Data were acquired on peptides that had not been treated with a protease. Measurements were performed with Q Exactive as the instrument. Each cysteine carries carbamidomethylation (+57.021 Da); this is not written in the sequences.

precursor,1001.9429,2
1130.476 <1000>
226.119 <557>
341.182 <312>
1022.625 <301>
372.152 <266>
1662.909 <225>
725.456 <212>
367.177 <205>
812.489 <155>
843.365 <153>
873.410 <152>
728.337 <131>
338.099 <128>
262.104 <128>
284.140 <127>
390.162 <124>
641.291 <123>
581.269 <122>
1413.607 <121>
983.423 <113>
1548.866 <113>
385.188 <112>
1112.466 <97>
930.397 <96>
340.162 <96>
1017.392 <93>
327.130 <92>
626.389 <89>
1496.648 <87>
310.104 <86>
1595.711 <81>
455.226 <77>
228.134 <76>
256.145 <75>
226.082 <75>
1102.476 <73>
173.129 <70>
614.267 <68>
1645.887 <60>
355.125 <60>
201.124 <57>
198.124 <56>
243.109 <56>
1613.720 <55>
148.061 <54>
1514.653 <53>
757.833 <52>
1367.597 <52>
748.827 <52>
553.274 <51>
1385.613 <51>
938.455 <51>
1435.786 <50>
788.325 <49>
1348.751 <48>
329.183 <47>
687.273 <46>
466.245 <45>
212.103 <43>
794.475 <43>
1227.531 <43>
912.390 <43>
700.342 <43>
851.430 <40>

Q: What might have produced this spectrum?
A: IGGDTHFDSAEPWTVQNE
Assignment confidence: 99%

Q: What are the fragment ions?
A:
148.061  y1
173.129  int TV-CO
201.124  int TV
228.134  b3
243.109  int QN
256.145  int PW-CO
262.104  y2
284.140  int PW
329.183  int TVQ
367.177  int PWT-H2O
372.152  y3-H2O
385.188  int PWT
390.162  y3
553.274  a6
581.269  b6
614.267  b12++
700.342  a7
728.337  b7
748.827  b14-H2O++
757.833  b14++
843.365  b8
873.410  y7
912.390  b9-H2O
930.397  b9
983.423  b10-H2O
1102.476  a11
1112.466  b11-H2O
1130.476  b11
1227.531  b12
1385.613  a13
1413.607  b13
1496.648  b14-H2O
1514.653  b14
1595.711  b15-H2O
1613.720  b15

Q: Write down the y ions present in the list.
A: y1, y2, y3 and y7.

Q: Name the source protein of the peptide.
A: Matrix metalloproteinase-14 (Mmp14, P53690, Mus musculus), residues 209 to 226.

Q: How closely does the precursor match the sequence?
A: With a calculated m/z of 1001.9425, the error comes to +0.4 ppm.